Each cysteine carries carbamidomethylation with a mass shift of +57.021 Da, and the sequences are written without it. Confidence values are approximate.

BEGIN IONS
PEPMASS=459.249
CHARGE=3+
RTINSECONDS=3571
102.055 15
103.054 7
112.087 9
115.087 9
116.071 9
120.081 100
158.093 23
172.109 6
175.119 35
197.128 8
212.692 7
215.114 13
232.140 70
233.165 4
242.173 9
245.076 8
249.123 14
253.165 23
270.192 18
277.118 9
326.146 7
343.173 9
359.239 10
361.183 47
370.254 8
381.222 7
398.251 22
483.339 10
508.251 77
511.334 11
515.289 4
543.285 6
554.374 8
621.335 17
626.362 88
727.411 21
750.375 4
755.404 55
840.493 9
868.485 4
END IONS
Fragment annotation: 120.08: imm(F), 626.36: b5, 508.25: y4, 232.14: y2, 755.40: b6, 361.18: y3, 175.12: y1, 253.17: b2-NH3, 158.09: y1-NH3, 398.25: b3, 727.41: a6, 270.19: b2, 621.34: y5, 102.06: imm(E), 249.12: FE-CO internal, 215.11: y2-NH3, 511.33: b4, 483.34: a4, 840.49: a7, 343.17: y3-H2O, 112.09: imm(R-NH3), 277.12: FE internal, 245.08: DE internal, 370.25: a3, 381.22: b3-NH3, 750.38: y6, 868.49: b7
Top hit: LRQLDELFEGR
Conf.: 99%
PTMs: none | Monoisotopic mass: 1374.7256 Da | Explained intensity: 88% | Backbone bonds with an ion: 9 of 10 | Precursor neutral mass: 1374.725 Da | Order taken from the database: L1-R2

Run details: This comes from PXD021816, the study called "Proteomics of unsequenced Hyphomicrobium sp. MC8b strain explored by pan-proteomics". Sample species: Hyphomicrobium sp. MC8b. Recorded for this sample: strain: MC8b; material: cells; medium: mineral minimal medium; time: exponential phase; genome: PRJEB40967. For digestion, trypsin was used. Spectrometer: Q Exactive HF.